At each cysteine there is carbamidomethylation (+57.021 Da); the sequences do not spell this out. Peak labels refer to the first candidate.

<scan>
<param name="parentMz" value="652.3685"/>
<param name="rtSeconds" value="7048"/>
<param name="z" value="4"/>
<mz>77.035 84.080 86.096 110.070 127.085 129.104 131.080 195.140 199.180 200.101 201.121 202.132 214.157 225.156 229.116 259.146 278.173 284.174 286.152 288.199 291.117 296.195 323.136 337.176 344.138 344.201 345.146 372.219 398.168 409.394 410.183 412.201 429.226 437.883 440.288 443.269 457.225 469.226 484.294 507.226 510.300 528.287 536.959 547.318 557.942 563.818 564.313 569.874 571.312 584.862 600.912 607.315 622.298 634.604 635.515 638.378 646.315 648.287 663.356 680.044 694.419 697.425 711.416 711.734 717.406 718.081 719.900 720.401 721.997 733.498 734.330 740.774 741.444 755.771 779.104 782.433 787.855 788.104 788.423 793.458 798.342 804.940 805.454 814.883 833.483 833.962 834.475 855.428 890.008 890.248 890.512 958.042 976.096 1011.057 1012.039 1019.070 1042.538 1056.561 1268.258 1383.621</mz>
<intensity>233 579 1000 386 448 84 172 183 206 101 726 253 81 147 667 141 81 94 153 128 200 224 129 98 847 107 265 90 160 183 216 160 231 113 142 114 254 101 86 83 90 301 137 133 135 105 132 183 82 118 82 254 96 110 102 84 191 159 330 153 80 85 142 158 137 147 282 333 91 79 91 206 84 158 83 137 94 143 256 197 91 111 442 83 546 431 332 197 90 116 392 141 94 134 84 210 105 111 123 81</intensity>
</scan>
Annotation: 86.096 -> Imm-L/I | 344.138 -> b3 | 201.121 -> a2 | 229.116 -> b2 | 84.080 -> Imm-K-NH3 | 833.483 -> y16 2+ | 110.070 -> Imm-H | 720.401 -> y13 2+ 13C | 663.356 -> y12 2+ | 528.287 -> b10 2+ | 719.900 -> y13 2+ | 457.225 -> b4 | 1019.070 -> y19 2+ | 855.428 -> y8-NH3 | 793.458 -> y22 3+ | 717.406 -> y20 3+ | 804.940 -> y15 2+ | 284.174 -> y2 | 372.219 -> internal ISK(+43.01) | 890.008 -> y17 2+ | 484.294 -> y4 | 741.444 -> b14 2+ | 571.312 -> y5
Best match: DLDLISK(+43.01)LGGLLISRPVDSSLSHK
P(correct): 85%
Intensity explained: 39%; Bond coverage: 14 of 23; Protein match: Glycine-rich protein (L484_021067, W9R1K2); Protein positions: 169-192; Order not fixed by the main ion series: D1-L2, S6-K7, I13-S14, R15-S19, L21-S22, H23-K24

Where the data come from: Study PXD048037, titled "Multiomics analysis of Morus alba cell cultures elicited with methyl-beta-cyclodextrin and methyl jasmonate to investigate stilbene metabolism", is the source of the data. Sample organism: Morus alba. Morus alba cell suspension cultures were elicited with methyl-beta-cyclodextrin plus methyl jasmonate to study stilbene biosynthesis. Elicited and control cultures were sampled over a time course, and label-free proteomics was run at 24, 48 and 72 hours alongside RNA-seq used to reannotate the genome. Sample details: material: suspension culture cells; extract: total protein, phenol extraction, tryptic digest. Enzyme: trypsin. The measurements used 6550 iFunnel Q-TOF LC/MS as the mass spectrometer and CID for fragmentation.